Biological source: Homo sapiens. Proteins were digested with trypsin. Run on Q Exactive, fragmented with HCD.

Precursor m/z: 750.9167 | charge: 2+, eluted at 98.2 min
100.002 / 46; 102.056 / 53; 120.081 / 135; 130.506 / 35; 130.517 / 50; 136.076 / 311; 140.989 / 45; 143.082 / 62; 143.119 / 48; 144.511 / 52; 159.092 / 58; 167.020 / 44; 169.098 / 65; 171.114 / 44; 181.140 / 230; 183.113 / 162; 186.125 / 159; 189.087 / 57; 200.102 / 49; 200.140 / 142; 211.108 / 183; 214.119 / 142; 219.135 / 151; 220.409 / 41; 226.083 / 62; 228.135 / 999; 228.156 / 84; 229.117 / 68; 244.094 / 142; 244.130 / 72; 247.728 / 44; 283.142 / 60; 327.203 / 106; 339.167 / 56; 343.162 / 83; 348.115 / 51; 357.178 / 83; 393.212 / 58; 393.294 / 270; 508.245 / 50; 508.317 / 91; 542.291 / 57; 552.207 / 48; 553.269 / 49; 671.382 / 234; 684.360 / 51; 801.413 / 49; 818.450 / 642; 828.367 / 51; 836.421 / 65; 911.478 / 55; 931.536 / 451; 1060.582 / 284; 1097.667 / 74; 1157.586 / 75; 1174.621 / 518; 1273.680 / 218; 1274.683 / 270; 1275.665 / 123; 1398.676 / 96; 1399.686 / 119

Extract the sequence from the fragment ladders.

Precursor at m/z 750.9167 and 2+, hence neutral mass 1499.819 Da.

In the y series, reading runs from the C-terminus and begins at water plus a proton (19.018):
y1 181.140: +162.122 = R(+6.02)
y3 393.294: +212.154 = perhaps L/I + V (order unknown)
y4 508.317: +115.023 = D
y5 671.382: +163.065 = Y
y6 818.450: +147.068 = F
y7 931.536: +113.086 = L/I
y8 1060.582: +129.046 = E
y9 1174.621: +114.039 = N
y10 1273.680: +99.059 = V
Last y ion to MH+: 227.15 = perhaps A + R, or K + V, or L/I + N, or Q + V (order unknown)

The b ions, taken from the N-terminus, build up from a proton (1.007):
b2 228.135: +227.128 = perhaps A + R, or L/I + N, or Q + V (order unknown)
b3 327.203: +99.068 = V

Putting the steps together: <227.128>VNELFYD<212.154>R[Label:13C(6)]. This is not a full sequence. Read L as L or I.

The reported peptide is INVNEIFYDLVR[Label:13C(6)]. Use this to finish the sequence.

Gap 227.128 -> IN (227.127)
Gap 212.154 -> LV (212.152)
Peptide mass: 1499.808 Da (calculated).

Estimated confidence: 0.99
Annotation:
102.056: imm(E)
120.081: imm(F)
136.076: imm(Y)
181.140: y1
186.125: internal NV-CO
200.140: a2
211.108: b2-NH3
214.119: internal NV
226.083: internal NE-H2O
228.135: b2
229.117: internal DL
244.094: internal NE
327.203: b3
339.167: internal NEI-H2O
343.162: internal VNE
357.178: internal NEI
393.294: y3
508.317: y4
553.269: internal EIFY
671.382: y5
818.450: y6
931.536: y7
1060.582: y8
1157.586: y9-NH3
1174.621: y9
1273.680: y10
1274.683: y10 isotope